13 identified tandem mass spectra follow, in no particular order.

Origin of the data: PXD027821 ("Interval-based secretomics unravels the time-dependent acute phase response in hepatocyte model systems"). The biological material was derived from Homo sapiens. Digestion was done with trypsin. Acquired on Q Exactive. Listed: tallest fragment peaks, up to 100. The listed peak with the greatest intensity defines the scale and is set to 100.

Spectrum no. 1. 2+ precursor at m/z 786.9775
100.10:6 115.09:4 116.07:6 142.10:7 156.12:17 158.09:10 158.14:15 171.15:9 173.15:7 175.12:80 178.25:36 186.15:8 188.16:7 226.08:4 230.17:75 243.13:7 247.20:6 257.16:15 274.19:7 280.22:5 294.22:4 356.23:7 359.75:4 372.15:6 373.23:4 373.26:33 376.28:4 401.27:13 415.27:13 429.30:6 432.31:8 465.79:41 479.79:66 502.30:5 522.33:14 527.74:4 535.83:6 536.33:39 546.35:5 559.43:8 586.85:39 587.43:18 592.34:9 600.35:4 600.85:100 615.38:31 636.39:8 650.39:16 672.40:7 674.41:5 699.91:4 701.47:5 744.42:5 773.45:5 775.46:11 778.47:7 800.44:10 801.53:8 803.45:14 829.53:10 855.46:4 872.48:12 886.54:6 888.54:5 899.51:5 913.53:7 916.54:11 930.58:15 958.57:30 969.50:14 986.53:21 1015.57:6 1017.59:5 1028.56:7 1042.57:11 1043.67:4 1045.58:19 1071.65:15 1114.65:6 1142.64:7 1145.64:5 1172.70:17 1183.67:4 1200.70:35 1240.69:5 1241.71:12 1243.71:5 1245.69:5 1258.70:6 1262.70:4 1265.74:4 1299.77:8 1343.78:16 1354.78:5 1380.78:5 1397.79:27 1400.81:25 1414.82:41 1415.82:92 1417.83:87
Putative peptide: (+229.16)-K(+229.16)NQELEVVR
Match probability: 0.99
Other contenders: none
Molecular formula: C63[13C]8H123N17[15N]2O20 | Matched intensity: 48% | Cleavages seen: 8 of 8 | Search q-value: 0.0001
Identified fragments: 600.85 b6++ | 175.12 y1 | 230.17 cleaved tag | 479.79 b4++ | 536.33 b5++ | 1200.70 b6 | 373.26 y3 | 615.38 y5 | 958.57 b4 | 986.53 y8 | 587.43 b1 | 1172.70 a6 | 650.39 b7++ | 1071.65 b5 | 930.58 a4 | 257.16 y2-NH3 | 969.50 y8-NH3 | 872.48 y7 | 829.53 b3 | 158.09 y1-NH3 | 592.34 b6-NH3++ | 559.43 a1 | 801.53 a3 | 1299.77 b7 | 356.23 y3-NH3 | 274.19 y2 | 243.13 int EL | 778.47 p-NH3++ | 372.15 int NQE | 701.47 b2 | 502.30 y4 | 744.42 y6 | 1183.67 b6-NH3 | 855.46 y7-NH3

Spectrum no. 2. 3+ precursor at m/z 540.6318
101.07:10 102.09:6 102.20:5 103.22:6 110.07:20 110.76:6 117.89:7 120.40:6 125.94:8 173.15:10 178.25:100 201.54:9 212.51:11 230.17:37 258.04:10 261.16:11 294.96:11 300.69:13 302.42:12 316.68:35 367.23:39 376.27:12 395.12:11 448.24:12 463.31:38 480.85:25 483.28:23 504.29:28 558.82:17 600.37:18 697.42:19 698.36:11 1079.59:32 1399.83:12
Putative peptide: (+229.16)-HHQYQPHSK(+229.16)
Match probability: 0.99
Other contenders: none
Molecular formula: C67[13C]8H112N20[15N]2O18 | Matched intensity: 43% | Cleavages seen: 7 of 8 | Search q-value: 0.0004
Identified fragments: 367.23 b1 | 463.31 y2 | 230.17 cleaved tag | 316.68 b3++ | 504.29 b2 | 110.07 Imm-H | 697.42 y4 | 600.37 y3 | 300.69 y3++ | 376.27 y1 | 101.07 Imm-Q

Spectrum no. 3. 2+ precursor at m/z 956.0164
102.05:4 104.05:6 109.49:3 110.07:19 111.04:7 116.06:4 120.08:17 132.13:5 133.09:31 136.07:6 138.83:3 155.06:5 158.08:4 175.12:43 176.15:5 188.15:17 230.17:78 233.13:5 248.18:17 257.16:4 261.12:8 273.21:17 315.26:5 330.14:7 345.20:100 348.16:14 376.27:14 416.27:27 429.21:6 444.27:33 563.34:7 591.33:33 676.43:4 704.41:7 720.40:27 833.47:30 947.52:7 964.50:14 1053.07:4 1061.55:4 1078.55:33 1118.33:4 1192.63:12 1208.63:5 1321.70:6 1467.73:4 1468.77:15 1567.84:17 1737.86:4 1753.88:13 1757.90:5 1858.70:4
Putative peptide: (+229.16)-DVFLEMNIPYSVVR
Match probability: 0.99
Other contenders: none
Molecular formula: C85[13C]4H140N19[15N]O24S | Matched intensity: 63% | Cleavages seen: 8 of 13 | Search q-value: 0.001
Identified fragments: 345.20 b1 | 230.17 cleaved tag | 175.12 y1 | 1078.55 b7 | 591.33 b3 | 444.27 b2 | 833.47 b5 | 720.40 y6 | 416.27 a2 | 120.08 Imm-F | 964.50 b6 | 348.16 int PYS | 261.12 int PY | 563.34 a3 | 330.14 int PYS-H2O | 233.13 int PY-CO | 1061.55 y9-NH3 | 257.16 y2-NH3

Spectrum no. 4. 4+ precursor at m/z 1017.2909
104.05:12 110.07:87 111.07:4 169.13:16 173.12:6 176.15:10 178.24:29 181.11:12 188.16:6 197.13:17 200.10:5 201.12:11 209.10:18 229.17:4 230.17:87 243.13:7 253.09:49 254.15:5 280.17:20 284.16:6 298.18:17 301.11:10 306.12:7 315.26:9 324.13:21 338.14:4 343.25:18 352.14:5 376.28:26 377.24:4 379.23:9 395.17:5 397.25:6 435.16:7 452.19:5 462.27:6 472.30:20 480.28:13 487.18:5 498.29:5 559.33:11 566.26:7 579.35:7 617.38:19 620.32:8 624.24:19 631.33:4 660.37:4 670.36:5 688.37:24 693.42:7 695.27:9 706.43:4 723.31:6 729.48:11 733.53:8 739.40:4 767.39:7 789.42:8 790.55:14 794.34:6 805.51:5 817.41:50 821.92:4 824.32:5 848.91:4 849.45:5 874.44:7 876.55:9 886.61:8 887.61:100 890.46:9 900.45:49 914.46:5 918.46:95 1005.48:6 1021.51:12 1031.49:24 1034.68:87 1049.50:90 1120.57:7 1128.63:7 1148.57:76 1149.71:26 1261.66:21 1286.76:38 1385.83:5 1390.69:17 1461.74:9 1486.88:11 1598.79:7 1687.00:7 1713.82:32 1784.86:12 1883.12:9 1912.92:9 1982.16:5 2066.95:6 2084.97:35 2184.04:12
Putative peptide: (+229.16)-LESEETMVLEAHDAQGDVPVTVTVHDFPGK(+229.16)K(+229.16)
Match probability: 0.99
Other contenders: none
Molecular formula: C171[13C]12H292N41[15N]3O57S | Matched intensity: 81% | Cleavages seen: 27 of 30 | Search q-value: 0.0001
Identified fragments: 887.61 y4 | 918.46 b6 | 1049.50 b7 | 230.17 cleaved tag | 110.07 Imm-H | 1034.68 y5 | 1148.57 b8 | 817.41 b5 | 253.09 int HD | 900.45 b6-H2O | 1286.76 y7 | 2084.97 b17 | 1713.82 b13 | 1149.71 y6 | 376.28 y1 | 688.37 b4 | 1031.49 b7-H2O | 1261.66 b9 | 324.13 int AHD | 280.17 int PVT-H2O | 472.30 b2 | 209.10 int AH | 343.25 b1 | 298.18 int PVT | 1390.69 b10 | 197.13 int VP | 169.13 int VP-CO | 790.55 y3 | 2184.04 b18 | 1784.86 b14 | 1021.51 a7 | 1486.88 y9 | 201.12 int VT | 559.33 b3 | 301.11 int QGD | 315.26 a1 | 1461.74 b11 | 1912.92 b15 | 890.46 a6 | 1883.12 y13 | 789.42 a5 | 733.53 y2 | 243.13 int LE | 1687.00 y11 | 693.42 y8++ | 1120.57 a8 | 1598.79 b12 | 397.25 int VPVT | 2066.95 b17-H2O | 395.17 int AHDA | 498.29 int PVTVT | 452.19 int HDAQ | 200.10 int AQ | 1385.83 y8 | 670.36 b4-H2O | 660.37 a4

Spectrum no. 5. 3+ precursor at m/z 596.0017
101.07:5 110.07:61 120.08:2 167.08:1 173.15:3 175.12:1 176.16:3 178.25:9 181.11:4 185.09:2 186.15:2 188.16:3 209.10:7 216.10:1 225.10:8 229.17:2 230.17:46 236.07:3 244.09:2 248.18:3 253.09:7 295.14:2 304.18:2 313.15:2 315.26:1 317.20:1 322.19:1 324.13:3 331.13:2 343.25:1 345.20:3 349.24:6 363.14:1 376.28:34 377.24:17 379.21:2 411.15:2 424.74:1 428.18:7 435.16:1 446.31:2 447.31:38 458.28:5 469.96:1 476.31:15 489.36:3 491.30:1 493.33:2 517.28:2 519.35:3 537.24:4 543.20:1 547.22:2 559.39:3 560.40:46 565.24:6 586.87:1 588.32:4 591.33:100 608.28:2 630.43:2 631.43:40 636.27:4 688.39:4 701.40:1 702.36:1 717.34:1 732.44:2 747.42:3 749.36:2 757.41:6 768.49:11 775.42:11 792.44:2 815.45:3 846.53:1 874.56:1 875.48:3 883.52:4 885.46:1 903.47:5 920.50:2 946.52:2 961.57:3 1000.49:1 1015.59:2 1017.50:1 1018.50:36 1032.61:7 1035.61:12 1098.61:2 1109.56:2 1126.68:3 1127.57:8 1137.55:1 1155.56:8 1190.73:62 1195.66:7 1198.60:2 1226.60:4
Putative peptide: (+229.16)-FVDPSQDHALAK(+229.16)
Match probability: 0.99
Other contenders: none
Molecular formula: C75[13C]8H130N18[15N]2O23 | Matched intensity: 75% | Cleavages seen: 11 of 11 | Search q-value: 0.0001
Identified fragments: 591.33 b3 | 110.07 Imm-H | 560.40 y3 | 230.17 cleaved tag | 631.43 y4 | 447.31 y2 | 1018.50 b7 | 376.28 y1 | 377.24 b1 | 476.31 b2 | 768.49 y5 | 775.42 b5 | 225.10 int DH-CO | 1127.57 a8 | 1155.56 b8 | 253.09 int DH | 1195.66 y9 | 209.10 int HA | 428.18 int DPSQ | 757.41 b5-H2O | 349.24 a1 | 565.24 int PSQDH | 903.47 b6 | 101.07 Imm-Q | 636.27 int PSQDHA | 688.39 b4 | 1226.60 b9 | 883.52 y6 | 181.11 int HA-CO | 324.13 int DHA | 747.42 a5 | 875.48 a6 | 185.09 int PS | 1198.60 a9 | 244.09 int QD | 295.14 int PSQ-H2O | 120.08 Imm-F | 313.15 int PSQ | 1098.61 y8 | 331.13 int SQD | 216.10 int SQ | 167.08 int PS-H2O | 1137.55 b8-H2O | 1000.49 b7-H2O | 322.19 int HAL | 885.46 b6-H2O

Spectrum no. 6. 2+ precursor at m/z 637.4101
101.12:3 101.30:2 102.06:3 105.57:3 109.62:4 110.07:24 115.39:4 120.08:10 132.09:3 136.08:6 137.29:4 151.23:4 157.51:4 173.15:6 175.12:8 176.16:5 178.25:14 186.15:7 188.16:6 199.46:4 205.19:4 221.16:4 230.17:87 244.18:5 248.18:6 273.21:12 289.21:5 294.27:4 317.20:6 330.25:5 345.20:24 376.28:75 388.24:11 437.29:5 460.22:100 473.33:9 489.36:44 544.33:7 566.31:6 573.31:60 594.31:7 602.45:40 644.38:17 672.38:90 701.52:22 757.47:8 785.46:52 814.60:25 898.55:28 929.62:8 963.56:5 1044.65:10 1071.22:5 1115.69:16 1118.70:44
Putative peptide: (+229.16)-DDLVLLK(+229.16)
Match probability: 0.99
Other contenders: none
Molecular formula: C53[13C]8H106N10[15N]2O16 | Matched intensity: 70% | Cleavages seen: 6 of 6 | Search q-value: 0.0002
Identified fragments: 460.22 b2 | 672.38 b4 | 230.17 cleaved tag | 376.28 y1 | 573.31 b3 | 785.46 b5 | 489.36 y2 | 602.45 y3 | 898.55 b6 | 814.60 y5 | 345.20 b1 | 701.52 y4 | 644.38 a4 | 757.47 a5 | 929.62 y6

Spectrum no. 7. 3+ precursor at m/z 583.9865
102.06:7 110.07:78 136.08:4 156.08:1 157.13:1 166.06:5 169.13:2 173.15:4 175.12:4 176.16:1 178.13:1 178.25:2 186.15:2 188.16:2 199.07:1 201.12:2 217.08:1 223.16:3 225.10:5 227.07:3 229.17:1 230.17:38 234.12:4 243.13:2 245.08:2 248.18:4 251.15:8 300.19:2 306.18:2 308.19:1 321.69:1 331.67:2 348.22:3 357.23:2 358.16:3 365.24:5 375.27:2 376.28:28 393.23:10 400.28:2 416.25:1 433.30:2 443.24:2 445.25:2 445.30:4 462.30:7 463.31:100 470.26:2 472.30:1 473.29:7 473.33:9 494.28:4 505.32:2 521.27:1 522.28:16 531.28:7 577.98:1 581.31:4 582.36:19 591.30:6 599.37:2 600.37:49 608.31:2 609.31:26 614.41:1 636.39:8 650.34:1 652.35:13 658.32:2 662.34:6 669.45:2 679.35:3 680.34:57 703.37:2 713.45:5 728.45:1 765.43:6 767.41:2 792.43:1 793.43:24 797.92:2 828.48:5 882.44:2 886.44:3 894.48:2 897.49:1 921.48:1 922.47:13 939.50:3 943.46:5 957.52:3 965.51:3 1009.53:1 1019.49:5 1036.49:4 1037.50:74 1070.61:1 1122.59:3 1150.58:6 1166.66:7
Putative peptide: (+229.16)-YESALEDLHSK(+229.16)
Match probability: 0.99
Other contenders: none
Molecular formula: C72[13C]8H126N16[15N]2O25 | Matched intensity: 82% | Cleavages seen: 10 of 10 | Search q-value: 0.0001
Identified fragments: 463.31 y2 | 110.07 Imm-H | 1037.50 b7 | 680.34 b4 | 600.37 y3 | 230.17 cleaved tag | 376.28 y1 | 609.31 b3 | 793.43 b5 | 582.36 y3-H2O | 522.28 b2 | 652.35 a4 | 922.47 b6 | 393.23 b1 | 251.15 int LH | 102.06 Imm-E | 662.34 b4-H2O | 1150.58 b8 | 591.30 b3-H2O | 765.43 a5 | 713.45 y4 | 225.10 int HS | 828.48 y5 | 365.24 a1 | 1019.49 b7-H2O | 494.28 a2 | 445.30 y2-H2O | 581.31 a3 | 136.08 Imm-Y | 358.16 int LED | 223.16 y2-H2O++ | 1122.59 a8 | 957.52 y6 | 939.50 y6-H2O | 348.22 y4-H2O++ | 227.07 int ED-H2O | 243.13 int LE | 245.08 int ED | 470.26 y6-H2O++ | 357.23 y4++ | 894.48 a6 | 199.07 int ES-H2O | 1070.61 y7 | 577.98 p-H2O+++ | 217.08 int ES

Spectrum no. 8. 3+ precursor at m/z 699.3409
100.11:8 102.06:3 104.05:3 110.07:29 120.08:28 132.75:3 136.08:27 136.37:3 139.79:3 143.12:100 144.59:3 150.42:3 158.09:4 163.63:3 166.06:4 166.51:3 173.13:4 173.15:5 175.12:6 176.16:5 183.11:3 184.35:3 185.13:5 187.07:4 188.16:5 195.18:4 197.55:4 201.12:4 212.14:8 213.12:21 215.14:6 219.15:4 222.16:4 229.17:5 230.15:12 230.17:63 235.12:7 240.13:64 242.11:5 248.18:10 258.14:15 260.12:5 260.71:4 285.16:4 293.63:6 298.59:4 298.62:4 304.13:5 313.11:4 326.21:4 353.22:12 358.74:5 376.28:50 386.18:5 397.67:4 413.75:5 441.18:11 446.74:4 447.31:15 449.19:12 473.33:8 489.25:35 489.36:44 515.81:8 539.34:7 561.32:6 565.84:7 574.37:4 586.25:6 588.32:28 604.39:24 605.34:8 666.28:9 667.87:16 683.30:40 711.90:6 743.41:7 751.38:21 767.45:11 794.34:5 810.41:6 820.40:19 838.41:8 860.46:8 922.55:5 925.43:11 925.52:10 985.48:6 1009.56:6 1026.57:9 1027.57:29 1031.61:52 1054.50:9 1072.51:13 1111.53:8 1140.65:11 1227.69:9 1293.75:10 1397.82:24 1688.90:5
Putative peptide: (+229.16)-SGDVYSFSVLEPHGC(+57.02)GR
Match probability: 0.99
Other contenders: none
Molecular formula: C88[13C]4H139N24[15N]O29S | Matched intensity: 33% | Cleavages seen: 11 of 16 | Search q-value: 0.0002
Identified fragments: 230.17 cleaved tag | 683.30 y6 | 489.25 b3 | 110.07 Imm-H | 120.08 Imm-F | 588.32 b4 | 136.08 Imm-Y | 751.38 b5 | 820.40 b6-H2O | 1072.51 b8 | 449.19 y4 | 925.43 y8 | 1054.50 b8-H2O | 666.28 y6-NH3 | 838.41 b6 | 1111.53 y10 | 985.48 b7 | 293.63 y5++ | 586.25 y5 | 175.12 y1 | 794.34 y7-H2O | 158.09 y1-NH3 | 397.67 y7-H2O++ | 102.06 Imm-E

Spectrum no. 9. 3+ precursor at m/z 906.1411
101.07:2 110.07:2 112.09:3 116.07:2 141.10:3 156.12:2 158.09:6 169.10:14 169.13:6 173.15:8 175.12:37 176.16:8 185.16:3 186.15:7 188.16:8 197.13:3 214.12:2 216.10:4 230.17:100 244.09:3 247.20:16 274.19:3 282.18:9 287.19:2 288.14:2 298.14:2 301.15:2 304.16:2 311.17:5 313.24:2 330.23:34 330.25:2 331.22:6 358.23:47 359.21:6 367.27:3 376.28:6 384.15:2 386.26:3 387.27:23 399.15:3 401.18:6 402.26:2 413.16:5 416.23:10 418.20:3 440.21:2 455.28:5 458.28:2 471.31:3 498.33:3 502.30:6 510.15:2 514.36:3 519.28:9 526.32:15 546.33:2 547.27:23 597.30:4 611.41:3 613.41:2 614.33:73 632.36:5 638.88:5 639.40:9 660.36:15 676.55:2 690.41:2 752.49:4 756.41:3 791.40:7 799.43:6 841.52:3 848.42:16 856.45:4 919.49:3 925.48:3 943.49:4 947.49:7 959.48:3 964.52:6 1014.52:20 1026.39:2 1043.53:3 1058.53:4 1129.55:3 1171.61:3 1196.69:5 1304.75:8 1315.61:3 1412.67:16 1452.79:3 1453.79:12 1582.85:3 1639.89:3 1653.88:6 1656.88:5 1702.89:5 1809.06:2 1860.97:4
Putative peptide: (+229.16)-EGMLMGVK(+229.16)PGEDASGPAEDLVR
Match probability: 0.99
Other contenders: none
Molecular formula: C110[13C]8H196N28[15N]2O38S2 | Matched intensity: 50% | Cleavages seen: 19 of 21 | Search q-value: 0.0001
Identified fragments: 230.17 cleaved tag | 175.12 y1 | 387.27 y3 | 547.27 b3 | 1014.52 y10 | 848.42 b6 | 1412.67 y14 | 660.36 b4 | 169.10 int PA | 416.23 b2 | 519.28 a3 | 1304.75 b8 | 947.49 b7 | 791.40 b5 | 331.22 a1 | 359.21 b1 | 799.43 y7 | 502.30 y4 | 158.09 y1-NH3 | 1702.89 b12 | 632.36 a4 | 413.16 int PAED | 216.10 int ASG | 1860.97 b14 | 856.45 y8 | 943.49 y9 | 141.10 int PA-CO | 919.49 a7 | 1315.61 y13 | 1043.53 b17++ | 112.09 Imm-R-NH3 | 274.19 y2 | 514.36 int GVK(+229.16) | 399.15 int PGED | 1129.55 y11 | 611.41 int GVK(+229.16)P | 925.48 y9-H2O | 298.14 int PAE | 288.14 int MGV

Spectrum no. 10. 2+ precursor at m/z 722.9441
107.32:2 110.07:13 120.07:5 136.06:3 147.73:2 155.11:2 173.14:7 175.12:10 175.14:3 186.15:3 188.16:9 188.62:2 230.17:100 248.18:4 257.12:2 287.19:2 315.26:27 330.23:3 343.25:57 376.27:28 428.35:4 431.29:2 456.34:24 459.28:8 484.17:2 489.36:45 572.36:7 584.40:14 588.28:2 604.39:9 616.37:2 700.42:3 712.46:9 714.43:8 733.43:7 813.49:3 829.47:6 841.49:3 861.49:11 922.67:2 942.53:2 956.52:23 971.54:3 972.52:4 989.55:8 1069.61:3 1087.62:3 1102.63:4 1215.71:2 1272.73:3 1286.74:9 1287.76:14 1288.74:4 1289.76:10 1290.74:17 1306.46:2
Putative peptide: (+229.16)-LIQQEDIK(+229.16)
Match probability: 0.99
Other contenders: none
Molecular formula: C59[13C]8H115N13[15N]2O19 | Matched intensity: 69% | Cleavages seen: 7 of 7 | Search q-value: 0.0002
Identified fragments: 230.17 cleaved tag | 343.25 b1 | 489.36 y2 | 376.27 y1 | 315.26 a1 | 456.34 b2 | 956.52 b6 | 584.40 b3 | 861.49 y5 | 712.46 b4 | 604.39 y3 | 714.43 p-NH3++ | 989.55 y6 | 733.43 y4 | 1102.63 y7 | 428.35 a2 | 972.52 y6-NH3 | 841.49 b5 | 1069.61 b7 | 971.54 y6-H2O | 257.12 int QQ

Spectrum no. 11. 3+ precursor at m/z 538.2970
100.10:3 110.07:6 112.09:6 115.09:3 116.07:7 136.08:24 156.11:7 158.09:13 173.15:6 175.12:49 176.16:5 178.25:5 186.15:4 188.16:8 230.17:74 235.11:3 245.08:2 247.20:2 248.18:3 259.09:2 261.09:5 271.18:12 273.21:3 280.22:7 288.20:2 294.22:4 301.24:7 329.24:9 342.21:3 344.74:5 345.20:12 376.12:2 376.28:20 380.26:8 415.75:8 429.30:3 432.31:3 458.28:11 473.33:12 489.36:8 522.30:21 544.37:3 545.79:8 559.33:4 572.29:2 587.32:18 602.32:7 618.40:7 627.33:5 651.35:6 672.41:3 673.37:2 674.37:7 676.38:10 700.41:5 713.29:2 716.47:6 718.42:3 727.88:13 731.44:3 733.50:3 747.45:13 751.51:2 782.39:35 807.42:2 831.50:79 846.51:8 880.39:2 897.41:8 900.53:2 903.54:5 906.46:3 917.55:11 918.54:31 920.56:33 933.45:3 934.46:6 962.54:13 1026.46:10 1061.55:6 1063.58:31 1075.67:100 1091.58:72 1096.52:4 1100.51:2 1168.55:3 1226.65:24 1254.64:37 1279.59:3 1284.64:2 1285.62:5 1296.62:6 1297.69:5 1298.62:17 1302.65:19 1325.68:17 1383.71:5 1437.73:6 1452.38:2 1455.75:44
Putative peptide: (+229.16)-K(+229.16)EDMEYALR
Match probability: 0.99
Other contenders: none
Molecular formula: C65[13C]8H119N15[15N]2O21S | Matched intensity: 47% | Cleavages seen: 8 of 8 | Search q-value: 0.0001
Identified fragments: 831.50 b3 | 230.17 cleaved tag | 1091.58 b5 | 175.12 y1 | 1254.64 b6 | 782.39 y6 | 1063.58 a5 | 136.08 Imm-Y | 1226.65 a6 | 522.30 y4 | 1325.68 b7 | 158.09 y1-NH3 | 962.54 b4 | 271.18 y2-NH3 | 1026.46 y8 | 897.41 y7 | 651.35 y5 | 112.09 Imm-R-NH3 | 716.47 b2 | 1297.69 a7 | 294.22 b1++ | 342.21 y3-NH3 | 880.39 y7-NH3 | 376.12 int EDM | 288.20 y2

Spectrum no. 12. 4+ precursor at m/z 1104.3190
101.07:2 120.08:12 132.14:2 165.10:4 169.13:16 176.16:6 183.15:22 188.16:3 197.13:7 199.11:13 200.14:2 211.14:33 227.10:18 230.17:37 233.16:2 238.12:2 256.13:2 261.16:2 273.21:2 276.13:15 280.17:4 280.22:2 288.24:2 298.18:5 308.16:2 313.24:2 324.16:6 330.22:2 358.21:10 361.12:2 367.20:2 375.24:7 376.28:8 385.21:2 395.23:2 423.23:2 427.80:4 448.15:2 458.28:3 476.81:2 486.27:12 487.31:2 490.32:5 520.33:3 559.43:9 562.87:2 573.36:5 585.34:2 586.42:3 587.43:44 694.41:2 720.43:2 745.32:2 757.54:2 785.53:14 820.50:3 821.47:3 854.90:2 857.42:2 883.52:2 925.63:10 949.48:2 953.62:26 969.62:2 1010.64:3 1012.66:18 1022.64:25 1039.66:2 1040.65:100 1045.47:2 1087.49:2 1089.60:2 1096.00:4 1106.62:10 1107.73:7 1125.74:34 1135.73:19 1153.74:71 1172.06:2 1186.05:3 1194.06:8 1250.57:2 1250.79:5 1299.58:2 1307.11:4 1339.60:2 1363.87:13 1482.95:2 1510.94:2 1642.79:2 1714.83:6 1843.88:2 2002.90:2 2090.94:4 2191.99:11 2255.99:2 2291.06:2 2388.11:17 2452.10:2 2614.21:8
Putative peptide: (+229.16)-K(+229.16)PTPASIPLFQVPEPVTSC(+57.02)EAYEEDRETFM(+15.99)NK(+229.16)
Match probability: 0.90
Other contenders: none
Molecular formula: C188[13C]12H312N43[15N]3O61S2 | Matched intensity: 79% | Cleavages seen: 10 of 31 | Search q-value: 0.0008
Identified fragments: 1040.65 b6 | 1153.74 b7 | 587.43 b1 | 230.17 cleaved tag | 1125.74 a7 | 211.14 int IP | 953.62 b5 | 1022.64 b6-H2O | 183.15 int IP-CO | 1135.73 b7-H2O | 1012.66 a6 | 227.10 int PE | 169.13 int VP-CO | 276.13 int FQ | 785.53 b3 | 1363.87 b9 | 199.11 int PT | 120.08 Imm-F | 486.27 int PLFQ | 1106.62 y7-CH4SO | 358.21 int PLF | 925.63 a5 | 559.43 a1 | 376.28 y1 | 197.13 int VP | 324.16 int PEP | 1250.79 b8 | 298.18 int SIP | 573.36 y3-CH4SO | 490.32 y2 | 280.17 int SIP-H2O | 821.47 y5-CH4SO | 423.23 int VPEP | 256.13 int PAS | 1642.79 y11-CH4SO | 367.20 int PTPA | 261.16 int LF | 448.15 int SC(+57.02)EA | 585.34 int PLFQV | 1510.94 b10 | 1482.95 a10 | 361.12 int C(+57.02)EA | 233.16 int LF-CO | 757.54 a3 | 720.43 y4-CH4SO | 101.07 Imm-Q | 2002.90 y14-CH4SO | 385.21 int PVTS | 238.12 int PAS-H2O

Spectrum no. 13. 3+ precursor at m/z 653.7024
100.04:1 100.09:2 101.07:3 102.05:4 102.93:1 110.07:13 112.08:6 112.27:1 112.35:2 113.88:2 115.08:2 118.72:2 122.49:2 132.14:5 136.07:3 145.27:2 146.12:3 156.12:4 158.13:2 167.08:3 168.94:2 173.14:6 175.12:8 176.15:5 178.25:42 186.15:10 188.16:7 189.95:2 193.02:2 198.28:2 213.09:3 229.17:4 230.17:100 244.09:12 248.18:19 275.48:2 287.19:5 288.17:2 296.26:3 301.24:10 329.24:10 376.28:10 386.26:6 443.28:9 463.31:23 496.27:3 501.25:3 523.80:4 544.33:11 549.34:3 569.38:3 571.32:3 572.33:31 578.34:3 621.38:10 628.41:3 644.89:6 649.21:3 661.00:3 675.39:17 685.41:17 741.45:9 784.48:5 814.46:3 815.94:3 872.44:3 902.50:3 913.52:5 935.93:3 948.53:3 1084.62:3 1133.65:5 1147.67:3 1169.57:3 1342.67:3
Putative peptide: (+229.16)-VNEIVETNRPDSK(+229.16)
Match probability: 0.99
Other contenders: none
Molecular formula: C78[13C]8H145N21[15N]2O28 | Matched intensity: 48% | Cleavages seen: 10 of 12 | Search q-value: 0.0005
Identified fragments: 230.17 cleaved tag | 572.33 b3 | 463.31 y2 | 685.41 b4 | 675.39 y4 | 544.33 a3 | 329.24 b1 | 376.28 y1 | 301.24 a1 | 443.28 b2 | 784.48 b5 | 913.52 b6 | 523.80 y7++ | 815.94 y12++ | 814.46 y5-NH3 | 578.34 y3